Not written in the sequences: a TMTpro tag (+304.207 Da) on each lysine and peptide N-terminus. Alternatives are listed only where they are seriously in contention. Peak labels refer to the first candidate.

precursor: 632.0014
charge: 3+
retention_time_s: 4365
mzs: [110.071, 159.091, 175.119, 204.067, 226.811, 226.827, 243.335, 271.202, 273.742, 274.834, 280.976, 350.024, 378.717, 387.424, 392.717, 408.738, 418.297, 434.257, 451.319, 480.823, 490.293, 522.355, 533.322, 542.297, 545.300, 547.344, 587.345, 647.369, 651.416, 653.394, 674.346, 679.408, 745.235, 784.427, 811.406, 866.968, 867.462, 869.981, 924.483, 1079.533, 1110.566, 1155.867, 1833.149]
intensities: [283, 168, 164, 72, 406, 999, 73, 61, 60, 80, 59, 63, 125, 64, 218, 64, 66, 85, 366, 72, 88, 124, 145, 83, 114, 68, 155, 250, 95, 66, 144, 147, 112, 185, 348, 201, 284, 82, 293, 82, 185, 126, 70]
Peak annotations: 175.119 -> y1; 545.300 -> y5; 674.346 -> y6; 811.406 -> y7; 924.483 -> y8; 1110.566 -> y9; 434.257 -> b1; 533.322 -> b2; 647.369 -> b3; 784.427 -> b4; 392.717 -> b4++; 542.297 -> b6++; 110.071 -> imm H; 159.091 -> imm W
Sequence: EVNHWLHELEAGR 99%
Theoretical neutral mass: 1892.9818 Da
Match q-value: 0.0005
Source protein: Putative alcohol dehydrogenase I (adh, Q6MJG4)
Observed mass: 1892.982 Da

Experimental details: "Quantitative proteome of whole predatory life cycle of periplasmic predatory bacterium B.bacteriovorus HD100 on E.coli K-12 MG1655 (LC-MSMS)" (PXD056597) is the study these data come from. organism=Bdellovibrio bacteriovorus HD100. Experimental condition: strain: HD100 and K-12 MG1655; material: cell pellet; genotype: wild type; medium: Ca/HEPES buffer. Proteolysis: trypsin. Data were collected on Orbitrap Fusion Lumos.